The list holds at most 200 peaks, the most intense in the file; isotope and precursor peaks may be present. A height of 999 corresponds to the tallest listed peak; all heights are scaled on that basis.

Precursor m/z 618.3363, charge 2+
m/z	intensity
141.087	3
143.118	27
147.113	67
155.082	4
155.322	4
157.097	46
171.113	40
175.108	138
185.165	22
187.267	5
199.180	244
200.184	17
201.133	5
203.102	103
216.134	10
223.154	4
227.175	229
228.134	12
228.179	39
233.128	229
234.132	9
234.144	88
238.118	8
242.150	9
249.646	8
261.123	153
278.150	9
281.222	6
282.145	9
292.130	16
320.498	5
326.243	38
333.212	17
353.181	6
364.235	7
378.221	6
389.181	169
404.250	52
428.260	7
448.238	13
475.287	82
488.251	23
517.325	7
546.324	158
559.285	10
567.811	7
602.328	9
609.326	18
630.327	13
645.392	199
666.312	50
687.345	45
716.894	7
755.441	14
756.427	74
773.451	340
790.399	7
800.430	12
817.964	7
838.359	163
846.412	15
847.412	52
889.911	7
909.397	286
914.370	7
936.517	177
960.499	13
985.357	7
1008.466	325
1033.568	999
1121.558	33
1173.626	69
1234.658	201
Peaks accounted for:
143.118: internal VA-CO
147.113: y1
171.113: internal VA
175.108: a2
203.102: b2
216.134: y2-H2O
228.134: internal QV
233.128: internal PY-CO
234.132: internal PY-CO iso1
234.144: y2
242.150: internal VAA
261.123: internal PY
282.145: b3-H2O
292.130: internal YQ
378.221: y8-H2O++
389.181: internal PYQ
404.250: y4
475.287: y5
488.251: internal PYQV
546.324: y6
559.285: internal PYQVA
567.811: y11++
609.326: precursor-H2O++
630.327: internal PYQVAA
645.392: y7
755.441: y8-H2O
756.427: y8-NH3
773.451: y8
936.517: y9
1033.568: y10
Top hit: TTPYQVAAGISK (0.99)
Mods: none
Elemental formula: C55H90N14O18
Monoisotopic mass: 1234.6558 Da
Matched intensity: 61%
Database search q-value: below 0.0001
Protein match: Threonine--tRNA ligase 2, cytoplasmic (Tars3, Q8BLY2)
Position in protein: 167-178
Taxon: Mus musculus
Measured neutral mass: 1234.658 Da

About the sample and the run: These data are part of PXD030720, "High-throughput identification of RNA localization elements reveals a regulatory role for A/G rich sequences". Sample: Mus musculus. The sample: material: RNA pull-down eluate from differentiated neuronal cell lysate; extract: desthiobiotinylated RNA affinity purification. Cleavage enzyme: trypsin. Note that the instrument was Q Exactive HF. Charge deconvolution was applied to those fragments whose charge was readable.